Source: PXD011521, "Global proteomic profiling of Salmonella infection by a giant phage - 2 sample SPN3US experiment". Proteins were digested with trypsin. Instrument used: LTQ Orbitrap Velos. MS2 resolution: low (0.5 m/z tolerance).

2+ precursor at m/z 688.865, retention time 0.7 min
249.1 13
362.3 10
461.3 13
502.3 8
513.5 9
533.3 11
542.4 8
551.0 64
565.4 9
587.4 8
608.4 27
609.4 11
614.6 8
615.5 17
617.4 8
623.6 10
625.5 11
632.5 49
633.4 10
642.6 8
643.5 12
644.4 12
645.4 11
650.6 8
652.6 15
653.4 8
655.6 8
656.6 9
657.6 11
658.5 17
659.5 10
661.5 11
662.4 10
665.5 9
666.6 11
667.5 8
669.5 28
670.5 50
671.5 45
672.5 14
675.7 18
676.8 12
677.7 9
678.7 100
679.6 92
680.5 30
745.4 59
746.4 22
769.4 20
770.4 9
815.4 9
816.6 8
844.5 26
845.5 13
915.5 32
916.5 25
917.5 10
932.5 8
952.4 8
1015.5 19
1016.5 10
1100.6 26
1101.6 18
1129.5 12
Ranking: {"IYGQAVHFVNTK": "99%"}
Molecular formula: C64H97N17O17
Theoretical neutral mass: 1375.7248 Da
Share of listed intensity explained: 38%
Bond coverage: 9 of 11
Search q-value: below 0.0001
Precursor neutral mass: 1375.715 Da
Order not fixed by the main ion series: G3-Q4, T11-K12
Ions assigned: {"a2": 249.1, "y3": 362.3, "y4": 461.3, "b5": 533.3, "y10^2": 551.0, "y5": 608.4, "y5 13C": 609.4, "y11^2": 632.5, "y6": 745.4, "y6 13C": 746.4, "b7": 769.4, "b7 13C": 770.4, "y7": 844.5, "y7 13C": 845.5, "y8": 915.5, "b9": 1015.5, "b9 13C": 1016.5, "y10": 1100.6, "y10 13C": 1101.6, "b10": 1129.5}